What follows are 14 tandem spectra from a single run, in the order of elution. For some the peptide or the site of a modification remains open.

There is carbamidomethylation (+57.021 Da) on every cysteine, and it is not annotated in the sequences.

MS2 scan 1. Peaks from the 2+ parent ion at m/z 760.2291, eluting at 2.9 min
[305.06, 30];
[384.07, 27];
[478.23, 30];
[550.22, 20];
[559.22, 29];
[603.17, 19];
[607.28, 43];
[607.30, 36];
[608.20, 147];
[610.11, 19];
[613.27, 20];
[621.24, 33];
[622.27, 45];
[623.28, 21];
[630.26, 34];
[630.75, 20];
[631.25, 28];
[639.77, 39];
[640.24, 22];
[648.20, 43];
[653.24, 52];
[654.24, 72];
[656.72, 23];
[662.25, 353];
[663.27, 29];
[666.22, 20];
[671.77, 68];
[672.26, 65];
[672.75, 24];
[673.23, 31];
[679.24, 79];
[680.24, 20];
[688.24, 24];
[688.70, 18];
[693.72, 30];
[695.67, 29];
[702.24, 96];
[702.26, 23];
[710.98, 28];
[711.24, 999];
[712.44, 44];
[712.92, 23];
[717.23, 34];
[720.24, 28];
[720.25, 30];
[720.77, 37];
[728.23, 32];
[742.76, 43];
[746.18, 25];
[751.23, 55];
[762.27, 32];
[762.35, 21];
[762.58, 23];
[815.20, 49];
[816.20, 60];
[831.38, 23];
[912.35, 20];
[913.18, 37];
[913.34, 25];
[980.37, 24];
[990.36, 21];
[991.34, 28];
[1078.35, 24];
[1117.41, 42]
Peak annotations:
mz,ion
607.28,y5
1078.35,y8
608.20,y9^2+
305.06,b2
746.18,b5
913.18,b6
980.37,y8-H3PO4
1117.41,y9-H3PO4
559.22,y9-H3PO4^2+
648.20,b5-H3PO4
815.20,b6-H3PO4
711.24,p-H3PO4^2+
728.23,p-CH4SO^2+
751.23,p-H2O^2+
Likeliest peptide: HS(ph)HS(ph)HS(ph)PM(ox)STR
Reliability: speculative
Next best: none

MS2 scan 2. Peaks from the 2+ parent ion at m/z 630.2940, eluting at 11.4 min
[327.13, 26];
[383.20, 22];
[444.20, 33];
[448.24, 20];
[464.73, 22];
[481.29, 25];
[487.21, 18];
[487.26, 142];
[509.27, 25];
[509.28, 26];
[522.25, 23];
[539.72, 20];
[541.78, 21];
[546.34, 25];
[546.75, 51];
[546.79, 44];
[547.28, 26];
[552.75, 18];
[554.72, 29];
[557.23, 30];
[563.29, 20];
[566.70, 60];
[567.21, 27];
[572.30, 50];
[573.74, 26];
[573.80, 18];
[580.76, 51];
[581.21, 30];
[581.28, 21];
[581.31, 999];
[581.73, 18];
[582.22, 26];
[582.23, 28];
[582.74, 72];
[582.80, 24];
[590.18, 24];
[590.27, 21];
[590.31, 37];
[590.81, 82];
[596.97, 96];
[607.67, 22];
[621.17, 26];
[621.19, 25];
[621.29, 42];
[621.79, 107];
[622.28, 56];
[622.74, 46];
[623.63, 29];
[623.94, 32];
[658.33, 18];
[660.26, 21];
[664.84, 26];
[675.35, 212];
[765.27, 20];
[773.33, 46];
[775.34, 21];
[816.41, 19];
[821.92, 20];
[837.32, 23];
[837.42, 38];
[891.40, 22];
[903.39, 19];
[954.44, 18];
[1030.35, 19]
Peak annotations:
mz,ion
487.26,y5
509.28,b5
773.33,b7
837.42,y9-H3PO4
675.35,b7-H3PO4
481.29,a5
581.31,p-H3PO4^2+
621.29,p-H2O^2+
621.79,p-NH3^2+
Likeliest peptide: PARPSPS(ph)PTGGR
Reliability: tentative
Next best: none

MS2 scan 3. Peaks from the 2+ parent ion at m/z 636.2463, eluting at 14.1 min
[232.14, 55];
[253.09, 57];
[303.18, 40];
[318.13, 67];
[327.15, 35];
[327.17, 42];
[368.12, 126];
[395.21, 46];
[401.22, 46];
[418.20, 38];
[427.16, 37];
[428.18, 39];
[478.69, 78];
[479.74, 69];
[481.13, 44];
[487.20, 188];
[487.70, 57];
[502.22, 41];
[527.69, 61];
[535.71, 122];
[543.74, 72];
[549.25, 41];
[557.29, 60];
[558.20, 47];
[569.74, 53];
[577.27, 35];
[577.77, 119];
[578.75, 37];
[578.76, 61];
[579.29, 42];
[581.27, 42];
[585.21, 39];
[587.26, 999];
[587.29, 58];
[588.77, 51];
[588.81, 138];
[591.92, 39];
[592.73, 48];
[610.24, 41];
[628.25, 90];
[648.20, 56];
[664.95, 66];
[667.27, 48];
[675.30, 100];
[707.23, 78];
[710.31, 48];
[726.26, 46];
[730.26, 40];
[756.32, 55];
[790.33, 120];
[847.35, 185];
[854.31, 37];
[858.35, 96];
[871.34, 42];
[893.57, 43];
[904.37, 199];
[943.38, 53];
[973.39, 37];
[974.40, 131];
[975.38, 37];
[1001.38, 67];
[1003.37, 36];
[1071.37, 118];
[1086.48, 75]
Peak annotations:
mz,ion
232.14,y2
303.18,y3
418.20,y4
675.30,y6
790.33,y7
847.35,y8
904.37,y9
1071.37,y10
592.73,y11^2+
368.12,b3
973.39,y10-H3PO4
487.20,y10-H3PO4^2+
527.69,y10-NH3^2+
1086.48,y11-H3PO4
543.74,y11-H3PO4^2+
327.17,b4-H3PO4
707.23,b7-H2O
756.32,b8-H3PO4
871.34,b9-H3PO4
587.26,p-H3PO4^2+
Likeliest peptide: SLS(ph)GGDQEDAGR
Reliability: firm
Next best: none
PTMs: phosphorylation on S3
Matched intensity: 51%
From protein: N-acetyl-D-glucosamine kinase (NAGK, Q9UJ70)
Position in protein: 74-85
Protein's organism: Homo sapiens
Specificity: one end was not made by the enzyme
Stretches of unproven order: Q7-E8, G11-R12

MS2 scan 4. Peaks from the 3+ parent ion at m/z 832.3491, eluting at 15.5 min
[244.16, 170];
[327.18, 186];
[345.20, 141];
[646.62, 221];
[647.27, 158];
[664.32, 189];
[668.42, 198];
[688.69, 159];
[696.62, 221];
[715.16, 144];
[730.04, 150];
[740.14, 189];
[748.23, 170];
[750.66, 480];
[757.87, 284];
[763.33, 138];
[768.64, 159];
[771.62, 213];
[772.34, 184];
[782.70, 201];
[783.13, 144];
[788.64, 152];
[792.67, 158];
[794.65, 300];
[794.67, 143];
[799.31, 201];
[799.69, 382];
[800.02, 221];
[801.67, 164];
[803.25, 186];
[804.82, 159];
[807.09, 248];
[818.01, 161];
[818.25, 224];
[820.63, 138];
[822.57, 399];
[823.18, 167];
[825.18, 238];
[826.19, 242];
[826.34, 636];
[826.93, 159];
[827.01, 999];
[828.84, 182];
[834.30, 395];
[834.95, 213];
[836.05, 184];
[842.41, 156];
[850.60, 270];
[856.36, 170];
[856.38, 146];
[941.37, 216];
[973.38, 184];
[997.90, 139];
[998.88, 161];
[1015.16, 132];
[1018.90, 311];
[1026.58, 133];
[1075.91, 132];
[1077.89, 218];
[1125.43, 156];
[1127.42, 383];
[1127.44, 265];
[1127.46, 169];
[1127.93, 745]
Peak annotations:
mz,ion
244.16,y2
997.90,y18^2+
1127.44,y21^2+
794.65,y22^3+
1075.91,b20^2+
973.38,y8-NH3
664.32,b14-H2O^2+
856.36,b17-H3PO4^2+
799.69,p-H3PO4^3+
826.34,p-H2O^3+
Likeliest peptide: IKN(deam)GSNPETTTSGGCHS(ph)PEDTPK
Reliability: speculative
Next best: none

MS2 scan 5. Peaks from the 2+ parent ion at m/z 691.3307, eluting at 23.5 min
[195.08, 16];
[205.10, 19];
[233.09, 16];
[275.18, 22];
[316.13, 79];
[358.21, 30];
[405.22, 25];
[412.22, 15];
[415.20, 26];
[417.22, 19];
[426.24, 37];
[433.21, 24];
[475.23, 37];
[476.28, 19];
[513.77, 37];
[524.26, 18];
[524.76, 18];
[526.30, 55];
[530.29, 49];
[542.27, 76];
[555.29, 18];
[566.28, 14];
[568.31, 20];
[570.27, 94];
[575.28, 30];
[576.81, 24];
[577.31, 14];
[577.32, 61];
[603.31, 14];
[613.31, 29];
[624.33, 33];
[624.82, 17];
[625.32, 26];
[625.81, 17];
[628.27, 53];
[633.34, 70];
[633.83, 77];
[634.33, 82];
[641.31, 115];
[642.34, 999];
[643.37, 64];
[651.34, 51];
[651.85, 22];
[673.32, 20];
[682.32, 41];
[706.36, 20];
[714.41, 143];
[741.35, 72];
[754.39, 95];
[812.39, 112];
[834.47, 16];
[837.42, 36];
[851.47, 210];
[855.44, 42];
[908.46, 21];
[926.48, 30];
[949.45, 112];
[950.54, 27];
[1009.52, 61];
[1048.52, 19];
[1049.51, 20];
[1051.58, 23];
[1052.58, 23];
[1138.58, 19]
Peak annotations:
mz,ion
628.27,y5
741.35,y6
812.39,y7
949.45,y8
475.23,y8^2+
1048.52,y9
524.76,y9^2+
575.28,y10^2+
625.81,y11^2+
233.09,b2
433.21,b4
570.27,b5
641.31,b6
754.39,b7
855.44,b8
926.48,b9
358.21,y3-H3PO4
530.29,y5-H3PO4
643.37,y6-H3PO4
714.41,y7-H3PO4
851.47,y8-H3PO4
426.24,y8-H3PO4^2+
950.54,y9-H3PO4
1051.58,y10-H3PO4
526.30,y10-H3PO4^2+
566.28,y10-H2O^2+
576.81,y11-H3PO4^2+
316.13,b3-H2O
415.20,b4-H2O
837.42,b8-H2O
908.46,b9-H2O
1009.52,b10-H3PO4
205.10,a2
405.22,a4
542.27,a5
613.31,a6
642.34,p-H3PO4^2+
682.32,p-H2O^2+
1052.58,y10-H3PO4 isotope
Likeliest peptide: MTTVHAITAT(ph)QK
Reliability: firm
Next best: none
PTMs: phosphorylation on T10
Matched intensity: 80%
From protein: Glyceraldehyde-3-phosphate dehydrogenase (GAPDH, P04406)
Position in protein: 175-186
Protein's organism: Homo sapiens
Specificity: one end was not made by the enzyme
Stretches of unproven order: T10-K12

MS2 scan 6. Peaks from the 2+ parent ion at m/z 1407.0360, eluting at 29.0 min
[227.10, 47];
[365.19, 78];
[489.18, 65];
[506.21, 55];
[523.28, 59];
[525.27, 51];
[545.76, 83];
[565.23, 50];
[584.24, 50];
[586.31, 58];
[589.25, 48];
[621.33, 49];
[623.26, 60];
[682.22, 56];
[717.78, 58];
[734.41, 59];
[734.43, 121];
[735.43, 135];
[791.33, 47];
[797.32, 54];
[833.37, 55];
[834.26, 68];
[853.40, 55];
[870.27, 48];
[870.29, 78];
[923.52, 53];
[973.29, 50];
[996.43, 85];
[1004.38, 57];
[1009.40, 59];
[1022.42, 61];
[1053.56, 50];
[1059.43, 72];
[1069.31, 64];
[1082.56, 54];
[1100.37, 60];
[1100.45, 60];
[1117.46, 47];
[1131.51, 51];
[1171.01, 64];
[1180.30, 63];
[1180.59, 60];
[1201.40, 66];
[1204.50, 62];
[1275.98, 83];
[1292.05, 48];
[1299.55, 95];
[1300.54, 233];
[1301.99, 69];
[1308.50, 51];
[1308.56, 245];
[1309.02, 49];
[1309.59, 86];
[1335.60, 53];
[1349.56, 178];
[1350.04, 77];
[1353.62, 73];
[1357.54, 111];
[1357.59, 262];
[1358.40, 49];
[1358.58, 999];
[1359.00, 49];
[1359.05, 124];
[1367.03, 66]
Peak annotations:
mz,ion
506.21,y4
1069.31,y8
734.43,b6
1180.59,b10
489.18,y4-NH3
589.25,y5-H3PO4
870.29,y7-H3PO4
1100.37,y9-H3PO4
1335.60,b12-NH3
1357.54,p-H3PO4^2+
735.43,b6 isotope
Likeliest peptide: KQQHVISTEEGDMMETNS(ph)T(ph)DDEK isolated at M+1
Reliability: fair
Next best: KQQHVISTEEGDMMET(ph)NST(ph)DDEK isolated at M+1 (speculative)
From protein: Histone deacetylase complex subunit SAP130 (SAP130, Q9H0E3)
Position in protein: 838-860
Protein's organism: Homo sapiens

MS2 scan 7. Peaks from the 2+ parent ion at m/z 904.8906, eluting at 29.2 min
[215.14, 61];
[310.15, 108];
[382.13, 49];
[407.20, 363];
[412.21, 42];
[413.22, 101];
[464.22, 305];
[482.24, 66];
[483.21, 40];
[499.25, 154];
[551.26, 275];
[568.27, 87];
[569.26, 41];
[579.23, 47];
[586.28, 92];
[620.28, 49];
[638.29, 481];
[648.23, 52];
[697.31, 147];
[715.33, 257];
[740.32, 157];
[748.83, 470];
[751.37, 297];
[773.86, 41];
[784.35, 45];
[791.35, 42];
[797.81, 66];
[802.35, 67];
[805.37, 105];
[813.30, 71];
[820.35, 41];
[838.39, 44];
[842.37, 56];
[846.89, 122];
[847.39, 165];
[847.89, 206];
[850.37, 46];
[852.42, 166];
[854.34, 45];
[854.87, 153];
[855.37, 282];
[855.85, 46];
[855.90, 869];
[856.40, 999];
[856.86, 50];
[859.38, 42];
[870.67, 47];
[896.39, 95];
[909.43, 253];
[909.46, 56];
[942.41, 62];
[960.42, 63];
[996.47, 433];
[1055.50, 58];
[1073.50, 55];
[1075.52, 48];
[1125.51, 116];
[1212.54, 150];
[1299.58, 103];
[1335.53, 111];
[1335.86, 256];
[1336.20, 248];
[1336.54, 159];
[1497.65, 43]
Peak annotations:
mz,ion
310.15,y3
407.20,y4
464.22,y5
551.26,y6
638.29,y7
751.37,y8
852.42,y9
909.43,y10
996.47,y11
1125.51,y12
1212.54,y13
1299.58,y14
797.81,y16^2+
215.14,b2
382.13,b3
813.30,b7
620.28,y7-H2O
748.83,y16-H3PO4^2+
805.37,y17-H3PO4^2+
412.21,b4-H3PO4
499.25,b5-H3PO4
579.23,b5-H2O
586.28,b6-H3PO4
715.33,b7-H3PO4
802.35,b8-H3PO4
859.38,b9-H3PO4
960.42,b10-H3PO4
1073.50,b11-H3PO4
855.90,p-H3PO4^2+
896.39,p-NH3^2+
856.40,p-H3PO4^2+ isotope
Likeliest peptide: TLS(ph)QSSESGTLSSGPPGH
Reliability: firm
Next best: none
PTMs: phosphorylation on S3
Matched intensity: 68%
From protein: Protein NDRG2 (NDRG2, Q9UN36)
Position in protein: 348-365
Protein's organism: Homo sapiens
Specificity: one end was not made by the enzyme
Stretches of unproven order: T1-L2, P16-H18

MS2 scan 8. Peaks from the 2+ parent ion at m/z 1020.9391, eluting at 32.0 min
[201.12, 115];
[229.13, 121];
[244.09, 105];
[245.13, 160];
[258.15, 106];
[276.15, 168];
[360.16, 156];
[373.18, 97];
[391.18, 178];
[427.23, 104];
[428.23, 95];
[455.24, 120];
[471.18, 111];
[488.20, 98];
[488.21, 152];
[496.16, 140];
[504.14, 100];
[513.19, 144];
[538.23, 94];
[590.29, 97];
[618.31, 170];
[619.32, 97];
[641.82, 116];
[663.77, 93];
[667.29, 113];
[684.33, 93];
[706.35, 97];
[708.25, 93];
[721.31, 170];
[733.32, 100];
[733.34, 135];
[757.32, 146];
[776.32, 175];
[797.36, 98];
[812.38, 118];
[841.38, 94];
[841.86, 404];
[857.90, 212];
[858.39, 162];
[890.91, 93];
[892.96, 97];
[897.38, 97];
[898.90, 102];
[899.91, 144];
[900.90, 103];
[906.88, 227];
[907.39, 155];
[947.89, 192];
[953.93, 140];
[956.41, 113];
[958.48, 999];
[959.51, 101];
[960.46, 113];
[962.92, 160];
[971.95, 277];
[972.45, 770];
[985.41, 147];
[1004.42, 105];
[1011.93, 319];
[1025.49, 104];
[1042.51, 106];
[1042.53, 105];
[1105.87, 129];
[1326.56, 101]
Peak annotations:
mz,ion
276.15,y2
391.18,y3
618.31,y5
733.34,y6
958.48,y8
841.38,y14^2+
906.88,y15^2+
956.41,y16^2+
360.16,b3
947.89,b16^2+
258.15,y2-H2O
488.20,y4-NH3
776.32,y13-NH3^2+
857.90,y15-H3PO4^2+
455.24,b4-H2O
985.41,b9-H3PO4
898.90,b16-H3PO4^2+
201.12,a2
971.95,p-H3PO4^2+
1011.93,p-H2O^2+
488.21,MLQN(deam) internal
Likeliest peptide: EVMLQN(deam)GET(ph)PKDLNDEK
Reliability: fair
Next best: EVMLQ(deam)NGET(ph)PKDLNDEK (speculative)

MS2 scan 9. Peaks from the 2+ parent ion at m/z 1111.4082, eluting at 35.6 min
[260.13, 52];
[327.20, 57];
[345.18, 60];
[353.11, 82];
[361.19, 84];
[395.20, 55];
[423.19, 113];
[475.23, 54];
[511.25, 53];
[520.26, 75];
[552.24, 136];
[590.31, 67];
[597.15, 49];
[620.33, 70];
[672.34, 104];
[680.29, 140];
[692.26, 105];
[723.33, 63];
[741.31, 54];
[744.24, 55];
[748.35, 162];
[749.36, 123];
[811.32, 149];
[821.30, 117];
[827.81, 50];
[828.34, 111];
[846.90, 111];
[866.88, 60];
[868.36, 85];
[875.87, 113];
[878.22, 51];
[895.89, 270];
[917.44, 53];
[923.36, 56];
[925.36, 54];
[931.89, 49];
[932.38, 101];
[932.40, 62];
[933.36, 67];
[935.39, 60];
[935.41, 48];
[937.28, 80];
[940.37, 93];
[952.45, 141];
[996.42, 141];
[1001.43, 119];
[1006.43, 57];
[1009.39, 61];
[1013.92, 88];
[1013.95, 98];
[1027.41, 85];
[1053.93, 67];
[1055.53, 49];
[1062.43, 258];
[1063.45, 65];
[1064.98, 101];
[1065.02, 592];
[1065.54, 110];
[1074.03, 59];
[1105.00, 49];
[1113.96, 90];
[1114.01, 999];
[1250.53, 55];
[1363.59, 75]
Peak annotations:
mz,ion
1053.93,y18^2+
423.19,b4
748.35,b7
1006.43,b9
1250.53,b11
1363.59,b12
552.24,b10-H2O^2+
821.30,b14-H2O^2+
1062.43,p-H3PO4^2+
Likeliest peptide: DLGHPVEEEDELES(ph)GDQED
Reliability: fair
Next best: none

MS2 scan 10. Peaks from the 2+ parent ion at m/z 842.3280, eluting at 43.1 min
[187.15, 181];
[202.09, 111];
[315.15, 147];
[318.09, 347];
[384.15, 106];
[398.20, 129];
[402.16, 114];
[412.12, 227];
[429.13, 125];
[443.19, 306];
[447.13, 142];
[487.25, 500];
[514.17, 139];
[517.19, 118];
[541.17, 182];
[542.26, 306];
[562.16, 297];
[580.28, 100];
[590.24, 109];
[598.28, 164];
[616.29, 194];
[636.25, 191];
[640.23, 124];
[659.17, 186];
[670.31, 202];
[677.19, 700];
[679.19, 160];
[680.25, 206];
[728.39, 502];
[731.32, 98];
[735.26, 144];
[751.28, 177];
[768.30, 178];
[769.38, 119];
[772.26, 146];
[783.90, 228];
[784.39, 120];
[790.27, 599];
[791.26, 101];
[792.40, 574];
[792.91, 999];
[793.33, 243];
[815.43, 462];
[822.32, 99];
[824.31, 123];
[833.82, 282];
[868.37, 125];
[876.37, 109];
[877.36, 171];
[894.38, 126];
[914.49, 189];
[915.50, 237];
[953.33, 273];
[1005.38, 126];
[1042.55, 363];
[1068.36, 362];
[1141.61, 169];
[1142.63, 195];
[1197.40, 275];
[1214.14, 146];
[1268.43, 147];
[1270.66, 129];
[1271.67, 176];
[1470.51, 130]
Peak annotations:
mz,ion
318.09,y3
447.13,y4
562.16,y5
677.19,y6
790.27,y7
953.33,y8
1068.36,y9
1197.40,y10
1268.43,y11
487.25,b5
616.29,b6
731.32,b7
894.38,b8
659.17,y6-H2O
772.26,y7-H2O
398.20,b4-H2O
598.28,b6-H2O
876.37,b8-H2O
877.36,b8-NH3
187.15,a2
833.82,p-NH3^2+
402.16,SNAE internal
Likeliest peptide: TLSNAEDYLDDEDS(-h2o)D
Reliability: tentative
Next best: TLSNAEDYLDDED(-h2o)SD (speculative); TLSNAEDYLDDEDSD(-h2o) (speculative)
From protein: Osteoclast-stimulating factor 1 (OSTF1, Q92882)
Position in protein: 200-214
Protein's organism: Homo sapiens

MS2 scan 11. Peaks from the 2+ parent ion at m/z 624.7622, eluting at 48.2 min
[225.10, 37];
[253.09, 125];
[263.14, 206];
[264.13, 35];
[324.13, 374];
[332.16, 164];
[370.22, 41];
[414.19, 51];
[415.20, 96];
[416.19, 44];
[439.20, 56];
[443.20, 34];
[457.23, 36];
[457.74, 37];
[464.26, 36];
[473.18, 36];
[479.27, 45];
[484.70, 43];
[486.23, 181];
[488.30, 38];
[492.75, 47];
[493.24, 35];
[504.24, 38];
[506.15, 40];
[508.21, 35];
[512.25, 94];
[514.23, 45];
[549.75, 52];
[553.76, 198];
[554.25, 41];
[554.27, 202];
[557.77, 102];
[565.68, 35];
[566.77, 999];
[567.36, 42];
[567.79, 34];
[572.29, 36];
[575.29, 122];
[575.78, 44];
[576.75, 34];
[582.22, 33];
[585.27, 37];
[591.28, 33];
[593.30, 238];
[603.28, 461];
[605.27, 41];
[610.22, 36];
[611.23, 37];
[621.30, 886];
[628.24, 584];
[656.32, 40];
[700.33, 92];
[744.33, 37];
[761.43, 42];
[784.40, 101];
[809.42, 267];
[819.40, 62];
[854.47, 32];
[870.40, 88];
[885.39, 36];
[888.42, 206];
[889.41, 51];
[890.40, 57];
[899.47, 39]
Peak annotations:
mz,ion
263.14,y2
628.24,y5
253.09,b2
324.13,b3
508.21,b5
621.30,b6
819.40,b8
332.16,y3-H3PO4
610.22,y5-H2O
603.28,b6-H2O
700.33,b7-H2O
888.42,b9-H3PO4
484.70,b9-H2O^2+
493.24,b10-H3PO4^2+
225.10,a2
593.30,a6
575.78,p-H3PO4^2+
Likeliest peptide: DHAPSIPTS(ph)PF
Reliability: firm
Next best: none
PTMs: phosphorylation on S9
Matched intensity: 48%
From protein: Microtubule cross-linking factor 1 (MTCL1, Q9Y4B5)
Position in protein: 614-624
Protein's organism: Homo sapiens
Specificity: one end was not made by the enzyme
Stretches of unproven order: D1-H2, P4-S5, P7-T8, P10-F11

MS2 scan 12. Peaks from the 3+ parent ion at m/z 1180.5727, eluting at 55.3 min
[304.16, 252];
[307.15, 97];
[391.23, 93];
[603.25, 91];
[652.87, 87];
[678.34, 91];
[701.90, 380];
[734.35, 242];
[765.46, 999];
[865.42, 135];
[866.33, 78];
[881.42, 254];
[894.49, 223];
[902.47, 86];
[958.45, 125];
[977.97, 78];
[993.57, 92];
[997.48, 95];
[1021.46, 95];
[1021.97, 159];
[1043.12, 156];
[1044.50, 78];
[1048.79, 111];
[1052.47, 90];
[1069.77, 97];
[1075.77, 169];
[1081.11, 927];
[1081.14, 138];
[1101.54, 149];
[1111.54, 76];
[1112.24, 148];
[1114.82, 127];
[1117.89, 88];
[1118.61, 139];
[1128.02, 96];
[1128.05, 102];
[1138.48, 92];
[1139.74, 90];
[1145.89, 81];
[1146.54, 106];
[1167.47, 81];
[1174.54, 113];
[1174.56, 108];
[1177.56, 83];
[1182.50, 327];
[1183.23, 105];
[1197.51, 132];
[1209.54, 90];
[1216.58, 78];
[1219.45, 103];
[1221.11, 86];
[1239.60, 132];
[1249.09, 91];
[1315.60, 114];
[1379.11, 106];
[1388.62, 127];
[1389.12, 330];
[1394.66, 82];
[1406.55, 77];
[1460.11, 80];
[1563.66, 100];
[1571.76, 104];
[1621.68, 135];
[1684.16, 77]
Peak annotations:
mz,ion
765.46,y7
894.49,y8
993.57,y9
652.87,y12^2+
1128.05,y21^2+
1044.50,b10
1101.54,b11
977.97,y18-NH3^2+
1021.46,y19-NH3^2+
1239.60,y24-H2O^2+
1379.11,b27-H2O^2+
1174.56,p-H2O^3+
1021.97,y19-NH3^2+ isotope
Likeliest peptide: RGPLSQNGSFGPSPVSGGECS(ph)PPLTVEPPVRPLS
Reliability: speculative
Next best: RGPLSQNGSFGPS(ph)PVSGGECSPPLTVEPPVRPLS (speculative); RGPLSQNGSFGPSPVS(ph)GGECSPPLTVEPPVRPLS (speculative)

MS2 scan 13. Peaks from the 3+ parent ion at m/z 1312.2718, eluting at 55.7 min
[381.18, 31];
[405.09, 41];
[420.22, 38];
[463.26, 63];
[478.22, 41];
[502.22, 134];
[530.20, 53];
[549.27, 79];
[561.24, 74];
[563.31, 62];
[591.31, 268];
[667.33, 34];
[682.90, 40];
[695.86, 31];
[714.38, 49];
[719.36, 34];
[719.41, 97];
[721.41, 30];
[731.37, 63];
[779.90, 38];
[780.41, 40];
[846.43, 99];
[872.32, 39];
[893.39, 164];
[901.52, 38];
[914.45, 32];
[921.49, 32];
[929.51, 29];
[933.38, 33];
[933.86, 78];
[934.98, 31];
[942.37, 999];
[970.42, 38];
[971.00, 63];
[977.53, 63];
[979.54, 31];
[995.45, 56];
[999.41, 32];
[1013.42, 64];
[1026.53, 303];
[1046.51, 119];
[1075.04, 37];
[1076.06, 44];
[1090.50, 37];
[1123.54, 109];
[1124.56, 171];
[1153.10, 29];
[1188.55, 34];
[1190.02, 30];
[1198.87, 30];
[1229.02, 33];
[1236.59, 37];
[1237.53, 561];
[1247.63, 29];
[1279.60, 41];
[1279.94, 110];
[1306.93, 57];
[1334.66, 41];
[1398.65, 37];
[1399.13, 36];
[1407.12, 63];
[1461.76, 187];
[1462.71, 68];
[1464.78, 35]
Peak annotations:
mz,ion
420.22,y4
549.27,y5
846.43,y8
1013.42,y9
942.37,y17^2+
1237.53,y23^2+
561.24,b5
1123.54,b11
695.86,b14^2+
1461.76,b15
731.37,b15^2+
779.90,b16^2+
1026.53,b21^2+
1075.04,b22^2+
893.39,y17-H3PO4^2+
933.38,y17-H2O^2+
933.86,y17-NH3^2+
1188.55,y23-H3PO4^2+
1229.02,y23-NH3^2+
463.26,b5-H3PO4
977.53,b21-H3PO4^2+
1279.60,p-H3PO4^3+
381.18,PPDA internal
478.22,PPPDA internal
530.20,PPGT(ph)P internal
563.31,PPPSAL internal
591.31,PPPDAL internal
1279.94,p-H3PO4^3+ isotope
Likeliest peptide: KPPGT(ph)PPPSALPLGAPPPDALPPGPT(ph)PEDS(ph)PSLETGSR
Reliability: fair
Next best: KPPGTPPPS(ph)ALPLGAPPPDALPPGPT(ph)PEDS(ph)PSLETGSR (speculative)

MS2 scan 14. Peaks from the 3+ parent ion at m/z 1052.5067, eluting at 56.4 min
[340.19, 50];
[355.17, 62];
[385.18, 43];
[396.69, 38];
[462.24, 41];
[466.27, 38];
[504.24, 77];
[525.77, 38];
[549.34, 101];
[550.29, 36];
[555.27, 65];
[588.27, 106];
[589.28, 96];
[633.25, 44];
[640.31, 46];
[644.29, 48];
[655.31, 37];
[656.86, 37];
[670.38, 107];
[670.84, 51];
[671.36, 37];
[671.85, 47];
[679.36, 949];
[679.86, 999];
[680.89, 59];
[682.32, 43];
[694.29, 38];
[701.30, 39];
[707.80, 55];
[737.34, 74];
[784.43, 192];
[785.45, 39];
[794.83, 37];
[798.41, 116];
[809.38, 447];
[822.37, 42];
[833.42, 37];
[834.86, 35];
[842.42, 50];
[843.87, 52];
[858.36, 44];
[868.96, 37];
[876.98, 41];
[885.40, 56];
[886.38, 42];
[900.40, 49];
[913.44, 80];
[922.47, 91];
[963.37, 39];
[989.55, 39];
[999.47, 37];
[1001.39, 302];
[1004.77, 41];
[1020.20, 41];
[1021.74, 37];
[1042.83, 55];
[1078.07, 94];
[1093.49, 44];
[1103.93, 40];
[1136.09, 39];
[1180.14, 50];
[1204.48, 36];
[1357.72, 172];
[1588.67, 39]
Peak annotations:
mz,ion
355.17,y3
809.38,y7
922.47,y8
525.77,y9^2+
1357.72,y12
679.36,y12^2+
784.43,y14^2+
876.98,y16^2+
1078.07,y20^2+
886.38,b8
1001.39,b9
1588.67,b15
670.84,y12-NH3^2+
504.24,b5-H3PO4
549.34,PPLQI internal
679.86,y12^2+ isotope
Likeliest peptide: LSSS(ph)FGNLDPFGTGQPLPPLQIPQQTAQH
Reliability: speculative
Next best: LSS(ph)SFGNLDPFGTGQPLPPLQIPQQTAQH (speculative); LS(ph)SSFGNLDPFGTGQPLPPLQIPQQTAQH (speculative)
From protein: Protein transport protein Sec31A (SEC31A, O94979)
Position in protein: 349-377
Protein's organism: Homo sapiens

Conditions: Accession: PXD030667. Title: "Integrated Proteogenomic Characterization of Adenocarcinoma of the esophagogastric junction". Sampled organism(s): Homo sapiens. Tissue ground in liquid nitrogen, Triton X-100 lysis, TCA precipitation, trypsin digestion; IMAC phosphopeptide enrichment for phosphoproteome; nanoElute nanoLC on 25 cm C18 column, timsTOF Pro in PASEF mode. Digestion protease: trypsin.